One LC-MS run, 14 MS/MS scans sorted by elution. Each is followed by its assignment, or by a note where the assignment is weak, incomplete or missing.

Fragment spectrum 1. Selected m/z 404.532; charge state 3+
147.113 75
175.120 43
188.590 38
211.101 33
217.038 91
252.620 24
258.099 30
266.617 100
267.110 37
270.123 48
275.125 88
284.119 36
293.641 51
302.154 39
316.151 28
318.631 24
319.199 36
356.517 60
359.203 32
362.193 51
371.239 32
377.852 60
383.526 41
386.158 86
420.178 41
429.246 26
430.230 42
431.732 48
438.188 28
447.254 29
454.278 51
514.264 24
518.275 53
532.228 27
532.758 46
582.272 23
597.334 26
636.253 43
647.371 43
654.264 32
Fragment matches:
* 147.113 = y1+ +K
* 597.334 = y5+
* 431.732 = y7++ +HQ
* 532.758 = y9++ +SD
Suggested sequence: FSDHQAHIEK - very likely
Molecular formula: C53H78N16O17
Explained intensity: 11%
Bond coverage: 4 of 9
Protein match: Microtubule actin crosslinking factor 1 (MACF1, A0AAA9T0L5)

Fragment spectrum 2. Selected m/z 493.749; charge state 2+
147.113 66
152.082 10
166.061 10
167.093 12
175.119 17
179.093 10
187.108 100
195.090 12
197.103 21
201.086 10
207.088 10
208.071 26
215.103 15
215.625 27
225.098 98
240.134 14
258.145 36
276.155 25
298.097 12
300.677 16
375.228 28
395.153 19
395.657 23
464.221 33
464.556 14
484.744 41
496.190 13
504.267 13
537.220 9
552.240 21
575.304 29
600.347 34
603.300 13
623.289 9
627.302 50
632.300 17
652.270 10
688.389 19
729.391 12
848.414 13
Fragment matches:
* 175.119 = y1+ +R
* 600.347 = y5+
* 300.677 = y5++
* 729.391 = y6+ +E
* 484.744 = precursor-H2O++
Suggested sequence: QEEPQSLR - near certain
Molecular formula: C40H67N13O16
Explained intensity: 12%
Bond coverage: 3 of 7

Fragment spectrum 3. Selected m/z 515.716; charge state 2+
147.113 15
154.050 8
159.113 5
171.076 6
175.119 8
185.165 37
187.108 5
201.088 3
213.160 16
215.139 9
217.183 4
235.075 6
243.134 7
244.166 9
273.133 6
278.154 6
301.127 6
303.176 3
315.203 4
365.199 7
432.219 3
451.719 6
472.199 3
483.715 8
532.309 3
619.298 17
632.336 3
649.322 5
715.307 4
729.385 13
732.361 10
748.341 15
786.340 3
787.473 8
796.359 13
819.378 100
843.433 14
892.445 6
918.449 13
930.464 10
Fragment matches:
* 147.113 = y1+ +K
* 278.154 = y2+ +M
* 649.322 = y5+ +EEI
* 796.359 = y6+ +M[Oxidation]
* 472.199 = y7++ +M[Oxidation]
* 235.075 = b2+ +SM[Oxidation]
* 732.361 = y6-CH4SO+
* 171.076 = b2-CH4SO+
* 483.715 = precursor-CH4SO++
Suggested sequence: SM[Oxidation]M[Oxidation]EEIMK - very likely
Molecular formula: C40H71N9O16S3
Explained intensity: 17%
Bond coverage: 5 of 7
Protein match: Fibrinogen gamma-B chain (FGG, P12799)

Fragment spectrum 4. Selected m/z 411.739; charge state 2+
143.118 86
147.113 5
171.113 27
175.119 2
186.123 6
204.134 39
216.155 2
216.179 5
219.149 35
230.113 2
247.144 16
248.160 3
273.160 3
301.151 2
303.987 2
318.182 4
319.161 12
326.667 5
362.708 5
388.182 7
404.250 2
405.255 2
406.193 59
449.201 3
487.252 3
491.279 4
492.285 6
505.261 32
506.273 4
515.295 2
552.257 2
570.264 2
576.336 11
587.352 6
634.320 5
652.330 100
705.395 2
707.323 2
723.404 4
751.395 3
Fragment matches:
* 147.113 = y1+ +K
* 248.160 = y2+ +T
* 576.336 = y6+
* 723.404 = y7+ +F
* 247.144 = b2+ +VF
* 705.395 = y7-H2O+
* 219.149 = a2+
Suggested sequence: VFTGAVTK - very likely
Molecular formula: C38H63N9O11
Explained intensity: 14%
Bond coverage: 4 of 7
Protein match: Cell division cycle and apoptosis regulator protein 1 (CCAR1, Q17R04)
Probable co-eluting peptide: AVFVSDGK/2 at m/z 411.72, with b2+ 171.113, y2+ 204.134, b3+ 318.182, y3+ 319.161, y4+ 406.193, y5+ 505.261, y6+ 652.330, y7+ 751.395

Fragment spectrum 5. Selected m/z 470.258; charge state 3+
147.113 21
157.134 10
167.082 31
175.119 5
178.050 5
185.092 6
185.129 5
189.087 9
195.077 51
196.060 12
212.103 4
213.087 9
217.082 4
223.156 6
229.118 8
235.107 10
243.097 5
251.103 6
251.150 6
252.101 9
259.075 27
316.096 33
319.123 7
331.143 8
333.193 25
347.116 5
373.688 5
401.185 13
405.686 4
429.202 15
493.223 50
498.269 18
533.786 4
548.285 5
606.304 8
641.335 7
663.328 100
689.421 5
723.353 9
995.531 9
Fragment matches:
* 175.119 = y1+ +R
* 641.335 = y5+
* 995.531 = y9+
* 498.269 = y9++
* 533.786 = y10++ +A
* 185.129 = b2+ +LA
* 157.134 = a2+
Suggested sequence: LAGTAPSGIHLESR - very likely
Molecular formula: C60H101N19O20
Explained intensity: 10%
Bond coverage: 5 of 13
Protein match: Solute carrier family 52, riboflavin transporter, member 3 (SLC52A3, Q5E9R1)

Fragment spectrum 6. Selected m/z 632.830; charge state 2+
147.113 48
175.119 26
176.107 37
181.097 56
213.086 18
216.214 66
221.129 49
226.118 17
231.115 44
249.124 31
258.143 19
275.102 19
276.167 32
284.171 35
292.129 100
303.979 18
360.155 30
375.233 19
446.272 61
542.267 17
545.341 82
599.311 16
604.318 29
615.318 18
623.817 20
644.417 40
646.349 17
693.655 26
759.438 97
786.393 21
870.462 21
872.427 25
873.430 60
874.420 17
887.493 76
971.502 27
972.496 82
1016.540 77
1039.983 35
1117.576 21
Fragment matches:
* 175.119 = y1+ +R
* 276.167 = y2+ +T
* 375.233 = y3+ +V
* 446.272 = y4+ +A
* 545.341 = y5+ +V
* 644.417 = y6+ +V
* 759.438 = y7+ +D
* 887.493 = y8+ +Q
* 1016.540 = y9+ +E
* 1117.576 = y10+ +T
* 249.124 = b2+ +FT
* 870.462 = y8-NH3+
* 231.115 = b2-H2O+
* 360.155 = b3-H2O+
* 221.129 = a2+
Suggested sequence: FTEQDVVAVTR - near certain
Molecular formula: C55H89N15O19
Explained intensity: 46%
Bond coverage: 10 of 10

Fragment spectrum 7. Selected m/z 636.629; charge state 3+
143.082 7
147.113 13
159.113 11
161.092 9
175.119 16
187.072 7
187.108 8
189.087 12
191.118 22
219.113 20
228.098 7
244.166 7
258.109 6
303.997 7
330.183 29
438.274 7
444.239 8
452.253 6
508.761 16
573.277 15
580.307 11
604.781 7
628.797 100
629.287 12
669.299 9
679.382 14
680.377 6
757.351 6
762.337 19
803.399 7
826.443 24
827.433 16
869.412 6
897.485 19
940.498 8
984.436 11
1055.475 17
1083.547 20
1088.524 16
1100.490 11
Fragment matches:
* 175.119 = y1+ +R
* 604.781 = y9++
* 669.299 = y10++ +E
* 762.337 = y11++ +W
Suggested sequence: EAALWEMEEHHLQER - very likely
Molecular formula: C82H122N24O27S
Explained intensity: 9%
Bond coverage: 4 of 14
Protein match: Serine/threonine-protein kinase 10 (STK10, E1BK52)
Probable co-eluting peptide: STGEAFVQFASK/2 at m/z 636.32, with y1+ 147.113, b2+ 189.087, y4+ 452.253, y5+ 580.307, y6+ 679.382, y7+ 826.443, y8+ 897.485, y10+ 1083.547

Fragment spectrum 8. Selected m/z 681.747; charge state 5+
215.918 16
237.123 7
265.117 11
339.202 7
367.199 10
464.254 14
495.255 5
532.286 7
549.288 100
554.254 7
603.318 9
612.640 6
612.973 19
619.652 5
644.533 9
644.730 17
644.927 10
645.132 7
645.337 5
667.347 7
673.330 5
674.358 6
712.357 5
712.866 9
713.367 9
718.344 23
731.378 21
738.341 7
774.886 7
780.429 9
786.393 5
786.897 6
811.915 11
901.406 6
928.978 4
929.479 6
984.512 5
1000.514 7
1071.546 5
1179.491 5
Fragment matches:
* 718.344 = y5+
* 774.886 = y13++
* 929.479 = y24+++
* 644.533 = y27^5 +FRE
* 811.915 = b14++
* 928.978 = b16++ +PH
* 619.652 = b16+++
* 644.730 = y27^5 isotope
* 644.927 = y27^5 2nd isotope
* 645.132 = y27^5 3rd isotope
Suggested sequence: ADFREPNTEVPRPIPHIGADYIPTEEERR - toss-up
Probable co-eluting peptide: EYAGYLLYSER/2 at m/z 682.33, with y4+ 554.254, y6+ 780.429, y8+ 1000.514, y9+ 1071.546

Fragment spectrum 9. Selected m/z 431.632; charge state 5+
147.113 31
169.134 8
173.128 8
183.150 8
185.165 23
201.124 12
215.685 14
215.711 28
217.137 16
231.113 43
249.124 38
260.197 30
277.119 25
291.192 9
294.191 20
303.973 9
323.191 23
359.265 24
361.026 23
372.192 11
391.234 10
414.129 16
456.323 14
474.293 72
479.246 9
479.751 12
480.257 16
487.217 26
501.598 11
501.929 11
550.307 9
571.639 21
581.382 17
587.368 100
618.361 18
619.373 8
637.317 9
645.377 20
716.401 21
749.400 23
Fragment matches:
* 645.377 = y5+
* 323.191 = y5++
* 501.598 = y12+++
* 571.639 = y14+++ +PI
* 291.192 = y5-CH4SO++
* 185.165 = a2+
* 501.929 = y12+++ isotope
Suggested sequence: VINDPIHGHIEFHPLLM[Oxidation]R - toss-up

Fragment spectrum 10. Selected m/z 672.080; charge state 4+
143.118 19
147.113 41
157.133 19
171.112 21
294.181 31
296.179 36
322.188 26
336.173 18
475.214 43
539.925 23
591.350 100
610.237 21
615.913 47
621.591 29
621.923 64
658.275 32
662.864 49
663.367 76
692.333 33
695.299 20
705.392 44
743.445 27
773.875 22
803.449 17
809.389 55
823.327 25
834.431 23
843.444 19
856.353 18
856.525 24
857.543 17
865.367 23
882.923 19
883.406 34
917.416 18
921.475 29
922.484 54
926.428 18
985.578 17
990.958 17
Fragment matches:
* 147.113 = y1+ +K
* 294.181 = y2+ +F
* 591.350 = y5+ +PTV
* 296.179 = y5++
* 705.392 = y6+ +N
* 834.431 = y7+ +E
* 921.475 = y8+ +S
* 322.188 = b3+ +ALH
* 695.299 = b6+ +DEE
* 692.333 = b12++
* 773.875 = b13++ +Y
* 809.389 = b14++ +A
* 539.925 = b14+++
* 882.923 = b15++ +F
* 926.428 = b16++ +S
* 990.958 = b17++ +E
* 865.367 = b8-H2O+
* 157.133 = a2+
Suggested sequence: ALHDEESTIIHHYAFSENPTVFK - near certain
Molecular formula: C122H177N31O38
Explained intensity: 46%
Bond coverage: 11 of 22
Protein match: Beta-1,3-glucosyltransferase (B3GLCT, A0AAA9TL60)

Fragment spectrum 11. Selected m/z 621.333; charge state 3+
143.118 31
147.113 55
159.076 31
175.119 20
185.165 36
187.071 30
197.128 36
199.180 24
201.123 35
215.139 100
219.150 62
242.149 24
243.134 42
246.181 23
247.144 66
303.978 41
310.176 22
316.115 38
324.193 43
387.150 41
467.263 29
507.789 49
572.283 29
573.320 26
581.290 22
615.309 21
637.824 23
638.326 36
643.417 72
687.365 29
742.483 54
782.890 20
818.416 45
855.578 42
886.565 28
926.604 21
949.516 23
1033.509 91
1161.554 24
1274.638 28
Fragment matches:
* 147.113 = y1+ +K
* 246.181 = y2+ +V
* 818.416 = y7+
* 1033.509 = y9+ +SQ
* 1161.554 = y10+ +Q
* 581.290 = y10++
* 1274.638 = y11+ +I
* 637.824 = y11++
* 687.365 = y12++ +V
* 243.134 = b2+ +EI
* 572.283 = y10-H2O++
* 324.193 = b3-H2O+
* 215.139 = a2+
Suggested sequence: EIVFVIQSQSNSFHVK - near certain
Molecular formula: C85H132N22O25
Explained intensity: 37%
Bond coverage: 8 of 15
Protein match: Beta-1,3-glucosyltransferase (B3GLCT, A0AAA9TL60)

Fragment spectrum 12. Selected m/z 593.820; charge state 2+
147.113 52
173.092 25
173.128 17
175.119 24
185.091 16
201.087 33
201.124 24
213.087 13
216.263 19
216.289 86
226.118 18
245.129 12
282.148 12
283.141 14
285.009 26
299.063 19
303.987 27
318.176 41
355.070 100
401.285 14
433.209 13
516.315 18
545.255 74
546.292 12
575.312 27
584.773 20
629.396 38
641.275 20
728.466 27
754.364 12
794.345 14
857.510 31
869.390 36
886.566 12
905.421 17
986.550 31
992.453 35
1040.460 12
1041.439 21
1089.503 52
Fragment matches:
* 175.119 = y1+ +R
* 401.285 = y3+ +IL
* 516.315 = y4+ +D
* 629.396 = y5+ +L
* 728.466 = y6+ +V
* 857.510 = y7+ +E
* 986.550 = y8+ +E
* 201.087 = b2+ +AE
* 173.092 = a2+
Suggested sequence: AEEEVLDILR - near certain
Molecular formula: C51H87N13O19
Explained intensity: 22%
Bond coverage: 7 of 9
Protein match: BTB/POZ domain-containing protein KCTD18 (KCTD18, Q29RJ0)

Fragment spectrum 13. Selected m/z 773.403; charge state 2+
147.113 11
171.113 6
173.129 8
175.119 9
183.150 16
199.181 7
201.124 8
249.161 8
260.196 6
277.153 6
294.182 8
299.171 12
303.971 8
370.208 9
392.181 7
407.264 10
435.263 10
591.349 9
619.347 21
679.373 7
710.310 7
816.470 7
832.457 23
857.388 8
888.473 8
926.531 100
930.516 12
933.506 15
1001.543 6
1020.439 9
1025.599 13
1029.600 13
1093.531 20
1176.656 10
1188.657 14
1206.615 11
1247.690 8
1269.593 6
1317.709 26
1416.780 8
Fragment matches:
* 147.113 = y1+ +K
* 832.457 = y8+
* 933.506 = y9+ +T
* 1093.531 = y10+ +C[Carbamidomethyl]
* 1206.615 = y11+ +I
* 1416.780 = y13+ +PI
* 435.263 = b4-H2O+
Suggested sequence: EPIIC[Carbamidomethyl]TPAALGFEK - very likely
Molecular formula: C70H112N16O21S
Explained intensity: 19%
Bond coverage: 6 of 13
Protein match: Gem-associated protein 5 (GEMIN5, E1BJG3)
Probable co-eluting peptide: AVQAFVDGSAIQVLK/2 at m/z 773.44, with b2+ 171.113, y2+ 260.196, b3+ 299.171, b4+ 370.208, y10+ 1029.600, y11+ 1176.656

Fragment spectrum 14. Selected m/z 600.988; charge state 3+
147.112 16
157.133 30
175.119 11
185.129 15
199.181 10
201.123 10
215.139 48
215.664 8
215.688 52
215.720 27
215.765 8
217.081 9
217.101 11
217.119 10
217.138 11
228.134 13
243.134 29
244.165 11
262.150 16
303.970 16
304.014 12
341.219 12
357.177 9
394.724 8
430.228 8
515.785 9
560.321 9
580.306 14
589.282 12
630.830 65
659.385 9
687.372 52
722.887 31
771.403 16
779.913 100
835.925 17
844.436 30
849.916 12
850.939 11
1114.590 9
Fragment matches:
* 175.119 = y1+ +R
* 262.150 = y2+ +S
* 394.724 = y6++
* 515.785 = y8++ +LE
* 580.306 = y9++ +E
* 630.830 = y10++ +T
* 687.372 = y11++ +L
* 722.887 = y12++ +A
* 779.913 = y13++ +N
* 844.436 = y14++ +E
* 243.134 = b2+ +LE
* 357.177 = b3+ +N
* 835.925 = y14-NH3++
* 215.139 = a2+
* 157.133 = int AL-CO
* 185.129 = int AL
* 217.081 = int ES
Suggested sequence: LENALTELEQLRESR - near certain
Molecular formula: C75H129N23O28
Explained intensity: 61%
Bond coverage: 10 of 14
Protein match: Nucleoprotein TPR (TPR, A0AAA9T4R9)

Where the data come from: Sample source (organism): Bos taurus. Recorded for this sample: material: testes parenchyma. The protein sample was treated with trypsin for digestion. Acquisition: HCD on Q Exactive.